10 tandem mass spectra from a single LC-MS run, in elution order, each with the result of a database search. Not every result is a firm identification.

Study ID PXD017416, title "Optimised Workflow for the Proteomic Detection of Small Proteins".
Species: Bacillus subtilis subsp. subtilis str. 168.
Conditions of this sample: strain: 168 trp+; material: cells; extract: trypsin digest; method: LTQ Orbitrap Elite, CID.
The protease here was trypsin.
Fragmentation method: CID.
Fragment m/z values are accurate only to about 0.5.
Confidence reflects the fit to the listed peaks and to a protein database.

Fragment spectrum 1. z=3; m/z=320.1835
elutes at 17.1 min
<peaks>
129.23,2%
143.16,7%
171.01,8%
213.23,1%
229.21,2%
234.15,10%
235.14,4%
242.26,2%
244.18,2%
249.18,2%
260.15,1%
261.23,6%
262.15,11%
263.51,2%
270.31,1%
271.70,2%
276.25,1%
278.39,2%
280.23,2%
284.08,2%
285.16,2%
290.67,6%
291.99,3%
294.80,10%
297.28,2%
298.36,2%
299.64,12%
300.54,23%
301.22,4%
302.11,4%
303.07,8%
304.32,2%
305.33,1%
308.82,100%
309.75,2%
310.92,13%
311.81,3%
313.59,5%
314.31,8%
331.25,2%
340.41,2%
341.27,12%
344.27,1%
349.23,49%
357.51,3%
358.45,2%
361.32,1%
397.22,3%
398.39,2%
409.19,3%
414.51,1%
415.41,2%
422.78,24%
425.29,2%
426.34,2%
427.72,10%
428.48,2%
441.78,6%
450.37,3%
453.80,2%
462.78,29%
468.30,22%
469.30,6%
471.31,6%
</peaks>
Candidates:
1) NFVEKPPK [98%]
Modified residues: none; Cleavages seen: 4 of 7; Observed mass: 957.529 Da
Peak labels:
a2: 234.15
b2: 262.15
y5++: 299.64
precursor-H2O+++: 314.31
y3: 341.27
y6++: 349.23
y7++: 422.78

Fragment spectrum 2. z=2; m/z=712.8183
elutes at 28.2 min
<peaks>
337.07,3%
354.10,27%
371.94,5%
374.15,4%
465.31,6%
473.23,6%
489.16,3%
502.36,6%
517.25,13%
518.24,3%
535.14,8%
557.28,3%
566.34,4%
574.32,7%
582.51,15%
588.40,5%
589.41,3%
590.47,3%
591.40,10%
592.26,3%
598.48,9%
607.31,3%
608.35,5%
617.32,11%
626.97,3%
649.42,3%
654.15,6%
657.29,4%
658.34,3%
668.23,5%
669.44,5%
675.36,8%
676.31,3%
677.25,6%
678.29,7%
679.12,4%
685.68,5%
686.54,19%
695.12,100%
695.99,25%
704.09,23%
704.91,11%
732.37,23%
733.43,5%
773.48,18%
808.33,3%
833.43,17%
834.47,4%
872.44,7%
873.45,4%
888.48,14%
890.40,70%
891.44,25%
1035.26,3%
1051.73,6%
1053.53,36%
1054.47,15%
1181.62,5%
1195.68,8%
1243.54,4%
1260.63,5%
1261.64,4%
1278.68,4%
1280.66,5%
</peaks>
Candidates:
1) ENQYGTDDQNLK [99%]
Modified residues: none; Cleavages seen: 8 of 11; Observed mass: 1423.622 Da
Peak labels:
b3-H2O: 354.10
y3: 374.15
y4: 502.36
b4-H2O: 517.25
b4: 535.14
b5-H2O: 574.32
y10-H2O++: 582.51
y10++: 591.40
b5: 592.26
y5: 617.32
b6-H2O: 675.36
precursor-H2O++: 704.09
y6: 732.37
y6 M+1: 733.43
b7: 808.33
y7: 833.43
y7 M+1: 834.47
y8-H2O: 872.44
y8: 890.40
y8 M+1: 891.44
y9: 1053.53
y9 M+1: 1054.47
y10: 1181.62
b11-H2O: 1260.63

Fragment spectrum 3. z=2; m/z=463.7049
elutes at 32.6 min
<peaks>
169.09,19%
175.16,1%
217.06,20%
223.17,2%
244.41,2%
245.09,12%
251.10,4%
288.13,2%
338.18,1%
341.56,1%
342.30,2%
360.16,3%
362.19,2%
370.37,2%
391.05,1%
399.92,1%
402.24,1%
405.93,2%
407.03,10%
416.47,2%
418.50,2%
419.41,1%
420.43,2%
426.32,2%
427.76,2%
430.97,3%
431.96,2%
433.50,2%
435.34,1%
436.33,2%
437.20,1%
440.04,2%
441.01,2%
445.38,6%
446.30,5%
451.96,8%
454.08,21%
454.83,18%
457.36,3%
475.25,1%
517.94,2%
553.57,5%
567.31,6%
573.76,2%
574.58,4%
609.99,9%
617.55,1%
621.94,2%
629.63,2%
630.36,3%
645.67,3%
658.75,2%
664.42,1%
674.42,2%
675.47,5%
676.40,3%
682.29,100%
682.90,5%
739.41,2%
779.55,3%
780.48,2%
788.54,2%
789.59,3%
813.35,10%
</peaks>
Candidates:
1) LMDDNYR [99%]
Modified residues: none; Cleavages seen: 3 of 6; Observed mass: 925.395 Da
Peak labels:
a2: 217.06
b2: 245.09
b3: 360.16
y6++: 407.03
precursor-H2O++: 454.83
y4: 567.31
y5: 682.29
y6: 813.35

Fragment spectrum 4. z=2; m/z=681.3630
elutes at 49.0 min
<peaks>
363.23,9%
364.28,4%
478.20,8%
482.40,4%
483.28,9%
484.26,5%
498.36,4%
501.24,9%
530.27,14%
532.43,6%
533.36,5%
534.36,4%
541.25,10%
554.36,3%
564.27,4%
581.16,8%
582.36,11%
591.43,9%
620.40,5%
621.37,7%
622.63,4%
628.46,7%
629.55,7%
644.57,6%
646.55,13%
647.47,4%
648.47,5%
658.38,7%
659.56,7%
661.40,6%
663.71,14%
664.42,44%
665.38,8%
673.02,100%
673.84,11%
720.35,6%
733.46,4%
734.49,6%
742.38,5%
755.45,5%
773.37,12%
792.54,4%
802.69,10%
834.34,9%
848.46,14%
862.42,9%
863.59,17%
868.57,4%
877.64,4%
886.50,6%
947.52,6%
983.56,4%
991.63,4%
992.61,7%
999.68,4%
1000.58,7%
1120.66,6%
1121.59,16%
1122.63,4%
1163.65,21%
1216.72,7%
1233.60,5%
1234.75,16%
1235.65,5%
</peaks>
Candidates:
1) KLEEELSAVSEK [99%]
Modified residues: none; Cleavages seen: 7 of 11; Observed mass: 1360.711 Da
Peak labels:
y3: 363.23
b4-H2O: 482.40
b4-NH3: 483.28
y6: 620.40
y7: 733.46
b6: 742.38
y8: 862.42
y9: 991.63
b9: 999.68
y10: 1120.66
y11-NH3: 1216.72
y11: 1233.60

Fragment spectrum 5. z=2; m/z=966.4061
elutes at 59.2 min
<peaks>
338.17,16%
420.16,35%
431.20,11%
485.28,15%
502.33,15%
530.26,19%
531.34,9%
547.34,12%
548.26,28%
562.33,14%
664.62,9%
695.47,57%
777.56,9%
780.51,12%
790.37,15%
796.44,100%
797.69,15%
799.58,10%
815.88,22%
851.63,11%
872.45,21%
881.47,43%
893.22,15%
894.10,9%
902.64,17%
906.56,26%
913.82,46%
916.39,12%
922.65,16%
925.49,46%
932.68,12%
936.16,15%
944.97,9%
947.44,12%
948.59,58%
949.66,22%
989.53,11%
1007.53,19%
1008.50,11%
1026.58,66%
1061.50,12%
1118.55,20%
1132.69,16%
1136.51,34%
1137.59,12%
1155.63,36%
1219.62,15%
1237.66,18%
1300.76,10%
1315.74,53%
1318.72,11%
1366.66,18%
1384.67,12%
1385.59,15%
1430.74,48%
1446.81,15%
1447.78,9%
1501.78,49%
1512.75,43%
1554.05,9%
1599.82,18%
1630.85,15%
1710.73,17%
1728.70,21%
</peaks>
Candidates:
1) AVMEADC(cam)ETETFQSEGK [99%]
Modified residues: carbamidomethylation on C7; Cleavages seen: 14 of 16; Observed mass: 1930.798 Da
Peak labels:
y4: 420.16
b4: 431.20
b5: 502.33
y5: 548.26
y6: 695.47
b7: 777.56
y7: 796.44
y14++: 815.88
y15++: 881.47
b8: 906.56
y8: 925.49
b9-H2O: 989.53
b9: 1007.53
b9 M+1: 1008.50
y9: 1026.58
b10-H2O: 1118.55
b10: 1136.51
b10 M+1: 1137.59
y10: 1155.63
b11-H2O: 1219.62
b11: 1237.66
y11: 1315.74
b12-H2O: 1366.66
b12: 1384.67
y12: 1430.74
y13: 1501.78
b13: 1512.75
b14: 1599.82
y14: 1630.85
b15-H2O: 1710.73
b15: 1728.70

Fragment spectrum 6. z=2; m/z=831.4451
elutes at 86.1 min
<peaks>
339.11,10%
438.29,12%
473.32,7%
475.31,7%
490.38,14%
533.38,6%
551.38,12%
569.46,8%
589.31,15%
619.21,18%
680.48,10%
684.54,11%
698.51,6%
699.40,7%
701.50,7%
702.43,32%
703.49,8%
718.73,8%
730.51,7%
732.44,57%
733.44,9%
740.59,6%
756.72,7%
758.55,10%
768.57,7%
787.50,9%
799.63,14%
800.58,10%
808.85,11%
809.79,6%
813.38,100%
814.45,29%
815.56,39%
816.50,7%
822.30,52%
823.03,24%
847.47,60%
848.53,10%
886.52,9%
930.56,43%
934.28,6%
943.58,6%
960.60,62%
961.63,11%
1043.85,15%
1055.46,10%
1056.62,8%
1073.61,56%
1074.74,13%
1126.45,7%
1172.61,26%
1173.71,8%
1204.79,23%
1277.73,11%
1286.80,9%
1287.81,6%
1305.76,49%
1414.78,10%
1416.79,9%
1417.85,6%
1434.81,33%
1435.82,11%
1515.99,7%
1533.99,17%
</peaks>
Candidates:
1) KVETMLLDLENQTK [99%]
Modified residues: none; Cleavages seen: 11 of 13; Observed mass: 1660.876 Da
Peak labels:
y4-NH3: 473.32
y4: 490.38
b5: 589.31
b6-H2O: 684.54
b6: 702.43
b6 M+1: 703.49
y6: 732.44
y6 M+1: 733.44
b13++ or y13-H2O++: 758.55
a7: 787.50
b7: 815.56
b7 M+1: 816.50
precursor-H2O++: 822.30
y7: 847.47
y7 M+1: 848.53
b8: 930.56
y8-NH3: 943.58
y8: 960.60
y8 M+1: 961.63
y9: 1073.61
y9 M+1: 1074.74
b10: 1172.61
b10 M+1: 1173.71
y10: 1204.79
b11: 1286.80
y11: 1305.76
b12: 1414.78
y12-H2O: 1416.79
y12: 1434.81
y12 M+1: 1435.82
y13: 1533.99

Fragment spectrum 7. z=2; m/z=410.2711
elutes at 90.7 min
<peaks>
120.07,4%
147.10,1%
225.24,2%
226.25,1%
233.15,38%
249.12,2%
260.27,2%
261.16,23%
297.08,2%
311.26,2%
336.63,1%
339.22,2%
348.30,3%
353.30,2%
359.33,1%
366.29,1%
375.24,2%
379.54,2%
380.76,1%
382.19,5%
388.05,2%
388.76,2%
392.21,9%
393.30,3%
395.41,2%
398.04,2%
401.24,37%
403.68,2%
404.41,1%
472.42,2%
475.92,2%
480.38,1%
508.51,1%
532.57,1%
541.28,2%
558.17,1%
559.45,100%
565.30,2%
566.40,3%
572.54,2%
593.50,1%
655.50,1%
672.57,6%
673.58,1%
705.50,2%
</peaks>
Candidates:
1) FLSLVLK [99%]
Modified residues: none; Cleavages seen: 4 of 6; Observed mass: 818.528 Da
Peak labels:
a2: 233.15
y2: 260.27
b2: 261.16
b3: 348.30
precursor-H2O++: 401.24
y5: 559.45
y6: 672.57

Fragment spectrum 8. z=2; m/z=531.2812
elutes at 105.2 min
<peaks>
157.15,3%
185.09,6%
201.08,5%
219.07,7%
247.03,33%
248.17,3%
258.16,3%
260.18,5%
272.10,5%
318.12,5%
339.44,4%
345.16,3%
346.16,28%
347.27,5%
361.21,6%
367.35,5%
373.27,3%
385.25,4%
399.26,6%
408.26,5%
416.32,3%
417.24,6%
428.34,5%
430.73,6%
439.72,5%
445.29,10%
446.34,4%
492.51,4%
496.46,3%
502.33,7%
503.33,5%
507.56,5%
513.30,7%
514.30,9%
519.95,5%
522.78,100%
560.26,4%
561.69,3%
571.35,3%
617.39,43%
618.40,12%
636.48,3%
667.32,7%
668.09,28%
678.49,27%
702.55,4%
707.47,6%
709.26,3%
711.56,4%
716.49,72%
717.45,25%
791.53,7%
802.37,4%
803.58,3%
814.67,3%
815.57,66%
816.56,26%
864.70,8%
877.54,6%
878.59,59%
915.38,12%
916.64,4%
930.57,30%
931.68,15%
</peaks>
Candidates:
1) MDVVDELIK [99%]
Modified residues: none; Cleavages seen: 8 of 8; Observed mass: 1060.548 Da
Peak labels:
a2: 219.07
b2: 247.03
y2: 260.18
a3: 318.12
b3: 346.16
y3: 373.27
y7++: 408.26
a4: 417.24
b4: 445.29
b4 M+1: 446.34
y4: 502.33
b5: 560.26
y5: 617.39
y5 M+1: 618.40
y6: 716.49
y6 M+1: 717.45
b7: 802.37
y7: 815.57
y7 M+1: 816.56
b8: 915.38
y8: 930.57
y8 M+1: 931.68

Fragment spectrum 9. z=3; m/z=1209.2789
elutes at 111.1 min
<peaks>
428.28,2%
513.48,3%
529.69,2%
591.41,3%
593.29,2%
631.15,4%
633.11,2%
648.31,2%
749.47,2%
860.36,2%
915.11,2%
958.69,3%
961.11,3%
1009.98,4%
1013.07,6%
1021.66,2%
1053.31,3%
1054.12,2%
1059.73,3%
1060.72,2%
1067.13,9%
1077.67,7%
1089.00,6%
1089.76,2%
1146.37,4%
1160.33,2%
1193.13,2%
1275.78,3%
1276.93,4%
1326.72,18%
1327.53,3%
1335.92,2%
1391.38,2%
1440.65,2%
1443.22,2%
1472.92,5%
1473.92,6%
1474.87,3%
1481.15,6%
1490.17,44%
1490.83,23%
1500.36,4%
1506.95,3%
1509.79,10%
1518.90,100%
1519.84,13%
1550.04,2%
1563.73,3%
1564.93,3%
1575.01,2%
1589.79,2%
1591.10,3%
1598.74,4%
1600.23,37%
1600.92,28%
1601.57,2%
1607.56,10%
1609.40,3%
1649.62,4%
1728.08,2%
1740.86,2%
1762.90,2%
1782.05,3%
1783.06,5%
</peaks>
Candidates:
1) LTNVYGPTETC(cam)VDASVHPVIPENAVQSAYVPIGK [85%]
Modified residues: carbamidomethylation on C11; Cleavages seen: 10 of 33; Observed mass: 3624.815 Da
Peak labels:
b4: 428.28
y5: 513.48
b5: 591.41
b6: 648.31
y20++: 1053.31
y30+++: 1067.13
b20++: 1077.67
y22++: 1146.37
y24++: 1275.78
y14: 1472.92
y28++: 1490.17
y30++: 1600.23
y31++: 1649.62
y17: 1782.05

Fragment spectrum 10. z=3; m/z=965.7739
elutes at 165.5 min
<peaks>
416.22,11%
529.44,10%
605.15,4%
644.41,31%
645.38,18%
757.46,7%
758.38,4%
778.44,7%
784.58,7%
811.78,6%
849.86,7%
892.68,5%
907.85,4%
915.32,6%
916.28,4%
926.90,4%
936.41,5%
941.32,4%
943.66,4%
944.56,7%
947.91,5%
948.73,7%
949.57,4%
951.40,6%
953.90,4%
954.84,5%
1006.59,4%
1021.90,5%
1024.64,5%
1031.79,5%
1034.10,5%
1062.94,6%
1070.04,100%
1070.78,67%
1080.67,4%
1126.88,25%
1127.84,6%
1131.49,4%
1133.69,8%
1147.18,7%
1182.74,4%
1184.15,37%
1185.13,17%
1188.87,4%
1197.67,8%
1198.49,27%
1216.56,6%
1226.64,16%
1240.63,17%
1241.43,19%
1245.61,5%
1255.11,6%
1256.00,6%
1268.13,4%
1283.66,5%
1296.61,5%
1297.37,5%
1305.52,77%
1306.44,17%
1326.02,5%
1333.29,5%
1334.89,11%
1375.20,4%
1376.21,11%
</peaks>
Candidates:
1) AGPATIC(cam)ISQDVEGEAYDFDESFFVK [60%]
Observed mass: 2894.300 Da
Peak labels:
b8: 784.58
b20++: 1070.04
y9: 1133.69
y20-H2O++: 1184.15
y21-H2O++: 1240.63
y10: 1296.61